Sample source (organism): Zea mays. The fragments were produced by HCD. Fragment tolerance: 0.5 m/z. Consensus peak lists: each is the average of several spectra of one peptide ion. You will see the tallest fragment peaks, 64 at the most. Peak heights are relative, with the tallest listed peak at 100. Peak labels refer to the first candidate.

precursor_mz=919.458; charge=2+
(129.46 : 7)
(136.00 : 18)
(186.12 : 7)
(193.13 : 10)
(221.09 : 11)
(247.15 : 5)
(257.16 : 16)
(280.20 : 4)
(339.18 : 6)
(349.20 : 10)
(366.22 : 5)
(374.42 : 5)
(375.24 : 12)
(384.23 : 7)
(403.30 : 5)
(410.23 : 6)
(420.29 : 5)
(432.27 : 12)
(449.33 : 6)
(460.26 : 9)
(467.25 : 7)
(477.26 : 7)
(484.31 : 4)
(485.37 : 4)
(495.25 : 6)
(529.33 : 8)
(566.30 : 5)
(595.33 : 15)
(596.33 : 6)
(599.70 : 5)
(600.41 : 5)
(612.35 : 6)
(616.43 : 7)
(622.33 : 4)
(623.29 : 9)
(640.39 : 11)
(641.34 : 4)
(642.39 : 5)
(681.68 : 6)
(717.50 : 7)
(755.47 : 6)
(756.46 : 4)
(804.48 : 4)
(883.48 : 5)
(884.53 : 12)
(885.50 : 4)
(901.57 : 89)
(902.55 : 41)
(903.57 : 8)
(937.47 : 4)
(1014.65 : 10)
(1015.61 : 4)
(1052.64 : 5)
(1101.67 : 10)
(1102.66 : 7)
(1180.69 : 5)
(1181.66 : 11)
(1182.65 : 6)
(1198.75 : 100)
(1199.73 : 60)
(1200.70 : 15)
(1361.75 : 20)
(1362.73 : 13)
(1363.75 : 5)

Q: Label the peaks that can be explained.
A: y3 +NLK = 374.42, y5 +NQ = 616.43, y6 +T = 717.50, y7 +S = 804.48, y8 +P = 901.57, y9 +L = 1014.65, y10 +S = 1101.67, y11 +P = 1198.75, y12 +Y = 1361.75, y12(2+) = 681.68, b2 +GY = 221.09, b4 +AG = 349.20, b5 +Q = 477.26, b6 +Y = 640.39, b9 +PSL = 937.47, y4-H2O = 484.31, y8-H2O = 883.48, y8-NH3 = 884.53, y11-H2O = 1180.69, y11-NH3 = 1181.66, b5-NH3 = 460.26, b6-H2O = 622.33, b6-NH3 = 623.29, a2 = 193.13, a5 = 449.33, a6 = 612.35, Y immonium = 136.00, b6 iso1 = 641.34, y8-NH3 iso1 = 885.50, y8 iso1 = 902.55, y9 iso1 = 1015.61, y10 iso1 = 1102.66, y11-NH3 iso1 = 1182.65, y11 iso1 = 1199.73, y12 iso1 = 1362.73

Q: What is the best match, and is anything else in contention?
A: GYAGQYPSLPSTNQNLK
Confidence: 99%

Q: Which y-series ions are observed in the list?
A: y3, y5, y6, y7, y8, y9, y10, y11 and y12.

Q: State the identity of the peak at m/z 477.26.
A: For m/z 477.26, the assignment is b5: the first 5 residues (GYAGQ), charge 1+.

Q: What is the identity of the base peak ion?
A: The identity of the m/z 1198.75 peak is y11: the last 11 residues (PSLPSTNQNLK), charge 1+.

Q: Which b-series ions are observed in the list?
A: b2, b4, b5, b6 and b9.